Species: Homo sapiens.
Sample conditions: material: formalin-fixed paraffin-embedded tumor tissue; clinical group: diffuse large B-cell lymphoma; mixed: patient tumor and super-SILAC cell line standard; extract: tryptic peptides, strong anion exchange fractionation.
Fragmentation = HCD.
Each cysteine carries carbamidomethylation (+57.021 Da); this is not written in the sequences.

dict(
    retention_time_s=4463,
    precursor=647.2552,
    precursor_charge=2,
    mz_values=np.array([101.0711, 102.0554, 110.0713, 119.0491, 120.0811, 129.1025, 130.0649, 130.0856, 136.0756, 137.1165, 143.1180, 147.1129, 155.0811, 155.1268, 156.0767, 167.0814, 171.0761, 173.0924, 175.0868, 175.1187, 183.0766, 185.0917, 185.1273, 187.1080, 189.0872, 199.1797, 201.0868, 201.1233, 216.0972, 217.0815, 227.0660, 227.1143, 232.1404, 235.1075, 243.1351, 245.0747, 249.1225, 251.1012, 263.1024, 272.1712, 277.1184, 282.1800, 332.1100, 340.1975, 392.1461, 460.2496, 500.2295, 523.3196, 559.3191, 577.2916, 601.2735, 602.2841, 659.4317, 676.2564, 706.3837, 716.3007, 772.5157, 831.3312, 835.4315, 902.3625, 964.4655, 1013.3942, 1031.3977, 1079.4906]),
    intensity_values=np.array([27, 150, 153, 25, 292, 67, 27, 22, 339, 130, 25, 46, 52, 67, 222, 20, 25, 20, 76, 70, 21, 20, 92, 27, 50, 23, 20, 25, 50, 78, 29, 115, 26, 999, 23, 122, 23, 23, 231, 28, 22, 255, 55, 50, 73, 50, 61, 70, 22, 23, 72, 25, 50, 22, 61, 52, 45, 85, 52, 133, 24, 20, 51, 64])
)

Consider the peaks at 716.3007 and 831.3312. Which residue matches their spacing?
The peaks are 115.0305 apart, matching aspartate (D) with residue mass 115.0269.

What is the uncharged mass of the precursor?
1292.496 Da, where the mass equals 2 times (m/z − 1.00728).

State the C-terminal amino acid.
H (histidine).

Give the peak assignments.
- 102.0554: Imm-E
- 110.0713: Imm-H
- 120.0811: Imm-F
- 156.0767: y(1)+
- 173.0924: int. EA-CO
- 183.0766: int. EA-H2O
- 185.1273: int. LA
- 189.0872: int. DT-CO
- 201.0868: int. EA
- 217.0815: int. DT
- 227.1143: y(2)+
- 235.1075: a(2)+
- 249.1225: int. FE-CO
- 263.1024: b(2)+
- 277.1184: int. FE
- 332.1100: int. DDT
- 340.1975: y(3)+
- 392.1461: b(3)+
- 500.2295: y(4)+
- 601.2735: y(5)+
- 716.3007: y(6)+
- 831.3312: y(7)+
- 902.3625: y(8)+
- 1013.3942: y(9)-H2O+
- 1031.3977: y(9)+

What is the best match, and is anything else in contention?
DFEADDTCLAH - secure

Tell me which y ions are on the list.
y1, y2, y3, y4, y5, y6, y7, y8 and y9.